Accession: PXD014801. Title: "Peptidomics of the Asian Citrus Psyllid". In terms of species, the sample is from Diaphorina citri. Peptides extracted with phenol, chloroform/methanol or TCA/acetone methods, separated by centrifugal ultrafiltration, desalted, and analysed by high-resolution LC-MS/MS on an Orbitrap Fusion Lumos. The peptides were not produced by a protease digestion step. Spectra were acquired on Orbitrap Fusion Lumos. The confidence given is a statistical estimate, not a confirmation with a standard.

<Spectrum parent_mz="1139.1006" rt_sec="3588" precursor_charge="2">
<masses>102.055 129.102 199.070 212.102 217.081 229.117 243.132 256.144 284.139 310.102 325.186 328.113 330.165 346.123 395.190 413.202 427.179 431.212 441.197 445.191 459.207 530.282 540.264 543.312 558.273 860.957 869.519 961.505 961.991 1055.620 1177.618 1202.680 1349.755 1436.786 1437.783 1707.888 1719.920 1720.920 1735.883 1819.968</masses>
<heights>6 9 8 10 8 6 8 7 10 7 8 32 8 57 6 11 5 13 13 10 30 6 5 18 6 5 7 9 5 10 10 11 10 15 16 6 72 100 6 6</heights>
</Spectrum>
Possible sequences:
- ESEIVPWSFFSVRGLPNLSL 99%
Mods: none
Monoisotopic mass: 2276.1841 Da
Share of listed intensity explained: 83%
Order taken from the database: E1-S2, P6-W7, S11-V12, R13-L15, P16-L20
Labelled peaks: y15+i at 1720.920, y15 at 1719.920, b3 at 346.123, b3-H2O at 328.113, b4 at 459.207, y5 at 543.312, y13+i at 1437.783, y13 at 1436.786, b4-H2O at 441.197, a4 at 431.212, y11 at 1202.680, internal PN at 212.102, y10 at 1055.620, y12 at 1349.755, internal PW at 284.139, internal EI at 243.132, b2 at 217.081, internal LPN at 325.186, internal SEI at 330.165, b2-H2O at 199.070, internal PW-CO at 256.144, y8 at 869.519, b5 at 558.273, a1 at 102.055, a5 at 530.282, b5-H2O at 540.264